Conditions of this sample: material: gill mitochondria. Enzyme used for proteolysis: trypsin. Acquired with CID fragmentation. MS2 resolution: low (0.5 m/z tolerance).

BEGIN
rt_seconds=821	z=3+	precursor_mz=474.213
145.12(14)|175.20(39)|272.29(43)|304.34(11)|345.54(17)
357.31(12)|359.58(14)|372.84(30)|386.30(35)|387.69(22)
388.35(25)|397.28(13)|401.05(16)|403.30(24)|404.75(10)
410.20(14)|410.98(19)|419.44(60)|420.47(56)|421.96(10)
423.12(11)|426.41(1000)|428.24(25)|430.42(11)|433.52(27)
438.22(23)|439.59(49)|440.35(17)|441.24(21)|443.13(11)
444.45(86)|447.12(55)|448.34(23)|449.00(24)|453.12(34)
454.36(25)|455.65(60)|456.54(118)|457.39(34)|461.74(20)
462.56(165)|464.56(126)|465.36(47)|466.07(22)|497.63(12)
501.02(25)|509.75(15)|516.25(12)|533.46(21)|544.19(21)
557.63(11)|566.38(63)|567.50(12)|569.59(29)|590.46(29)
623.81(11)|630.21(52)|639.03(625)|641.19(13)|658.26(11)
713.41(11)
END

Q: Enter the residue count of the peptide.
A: 12 residues long.

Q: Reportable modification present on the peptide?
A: Yes. Mods: oxidation on M8.

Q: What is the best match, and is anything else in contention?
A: GSPNHQSM[+15.9949]YLDR, probability 0.99

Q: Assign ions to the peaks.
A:
ion	m/z
y1	175.20
y3	403.30
y7²⁺	464.56
y8²⁺	533.46
y9²⁺	590.46
y10²⁺	639.03
y10³⁺	426.41
b8²⁺	428.24
y7-NH3²⁺	456.54

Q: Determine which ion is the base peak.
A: m/z 426.41: y10³⁺, the last 10 residues (PNHQSMYLDR), charge 3+.

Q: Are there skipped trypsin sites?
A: Missed sites: 0.

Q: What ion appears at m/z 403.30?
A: m/z 403.30: y3, the last 3 residues (LDR), charge 1+.